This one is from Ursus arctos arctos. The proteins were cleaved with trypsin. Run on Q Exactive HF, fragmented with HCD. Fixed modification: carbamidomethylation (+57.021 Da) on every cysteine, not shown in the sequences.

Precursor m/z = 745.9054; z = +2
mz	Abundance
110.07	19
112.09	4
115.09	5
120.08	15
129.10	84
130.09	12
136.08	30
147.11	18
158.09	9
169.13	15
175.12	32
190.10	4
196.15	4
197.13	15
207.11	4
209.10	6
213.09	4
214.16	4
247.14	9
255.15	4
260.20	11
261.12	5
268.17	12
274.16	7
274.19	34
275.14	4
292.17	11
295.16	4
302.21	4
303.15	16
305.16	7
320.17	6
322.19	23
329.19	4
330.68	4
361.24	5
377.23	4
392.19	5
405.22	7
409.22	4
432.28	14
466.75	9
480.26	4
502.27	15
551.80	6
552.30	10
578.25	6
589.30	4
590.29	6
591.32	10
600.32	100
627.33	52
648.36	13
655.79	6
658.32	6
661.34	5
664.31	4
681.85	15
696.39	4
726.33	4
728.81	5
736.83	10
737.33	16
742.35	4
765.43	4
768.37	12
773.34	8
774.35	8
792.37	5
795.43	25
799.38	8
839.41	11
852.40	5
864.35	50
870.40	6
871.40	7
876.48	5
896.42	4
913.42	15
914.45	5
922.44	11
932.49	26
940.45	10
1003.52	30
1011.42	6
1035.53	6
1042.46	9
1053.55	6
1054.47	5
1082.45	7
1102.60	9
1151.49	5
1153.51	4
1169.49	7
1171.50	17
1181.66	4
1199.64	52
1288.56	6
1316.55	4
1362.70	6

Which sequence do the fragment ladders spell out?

The neutral mass of the precursor (m/z 745.9054, 2+) is 1489.796 Da.

Series: y; read from: C-terminus; start: water plus a proton (19.018):
y1 147.11: +128.09 = K
y2 260.20: +113.09 = L/I
y3 361.24: +101.04 = T
y4 432.28: +71.04 = A
y6 648.36: +216.08 = a gap, perhaps D + T, or E + S
y7 795.43: +147.07 = F
y8 932.49: +137.06 = H
y9 1003.52: +71.03 = A
y10 1102.60: +99.08 = V
y11 1199.64: +97.04 = P
y12 1362.70: +163.06 = Y
From the final y ion to the whole peptide (MH+): 128.10 = K

b series, N-terminal end first, starting from the mass of a proton (1.007):
b2 292.17: +291.16 = a gap, perhaps K + Y
b(n) 696.39: +404.22 = a gap (residues unknown)

So far the sequence reads KYPVAHF[gap 216.08]ATLK, with masses in place of the unread parts. L is written for L/I.

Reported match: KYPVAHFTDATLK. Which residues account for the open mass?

TD accounts for the 216.08 gap (calc. 216.075).
Calculated mass 1489.793 Da; observed 1489.796 Da.

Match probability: 99%
Explained peaks: {"imm H": 110.07, "imm F": 120.08, "y1-18": 129.10, "y1-17": 130.09, "imm Y": 136.08, "y1": 147.11, "y2": 260.20, "internal-PVA": 268.17, "b2-18": 274.16, "b2-17": 275.14, "b2": 292.17, "y3": 361.24, "internal-PVAH": 405.22, "y4": 432.28, "y8^2": 466.75, "y9^2": 502.27, "y10^2": 551.80, "internal-PVAHF": 552.30, "y11-18^2": 591.32, "y11^2": 600.32, "y6": 648.36, "y12^2": 681.85, "b6": 696.39, "y7": 795.43, "y8": 932.49, "y9": 1003.52, "y10": 1102.60, "y11": 1199.64, "y12": 1362.70}